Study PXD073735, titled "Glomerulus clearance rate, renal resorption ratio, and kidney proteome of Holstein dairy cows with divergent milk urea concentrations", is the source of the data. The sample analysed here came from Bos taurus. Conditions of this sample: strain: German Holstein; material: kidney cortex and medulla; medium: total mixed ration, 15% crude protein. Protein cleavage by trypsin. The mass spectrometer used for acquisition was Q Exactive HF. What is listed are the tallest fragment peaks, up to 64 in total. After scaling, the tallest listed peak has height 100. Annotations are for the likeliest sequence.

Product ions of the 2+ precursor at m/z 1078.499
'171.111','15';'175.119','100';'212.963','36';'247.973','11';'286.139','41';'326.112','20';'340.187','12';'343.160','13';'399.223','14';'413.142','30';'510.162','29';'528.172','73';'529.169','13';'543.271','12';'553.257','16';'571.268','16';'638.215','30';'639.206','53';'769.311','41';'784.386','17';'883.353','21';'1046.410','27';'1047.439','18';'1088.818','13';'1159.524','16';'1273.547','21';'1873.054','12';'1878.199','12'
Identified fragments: 171.111 is b2, 175.119 is y1, 286.139 is b3, 326.112 is y2, 399.223 is b4, 413.142 is y3, 510.162 is y4-H2O, 528.172 is y4, 553.257 is b6-H2O, 571.268 is b6, 638.215 is y5-H2O, 639.206 is y5-NH3, 769.311 is y6, 784.386 is b8, 883.353 is y7, 1046.410 is y8, 1273.547 is y10
Putative IDs:
- VADLGDVNVNLYNLQDSC[Trioxidation]R	90%
Modified residues: trioxidation on C18 | Monoisotopic mass: 2154.9852 Da | Bonds covered: 13 of 18 | Source protein: Guanidino acid hydrolase, mitochondrial (AGMAT, A0A3Q1N858) | Protein positions: 130-148 | Measured neutral mass: 2154.983 Da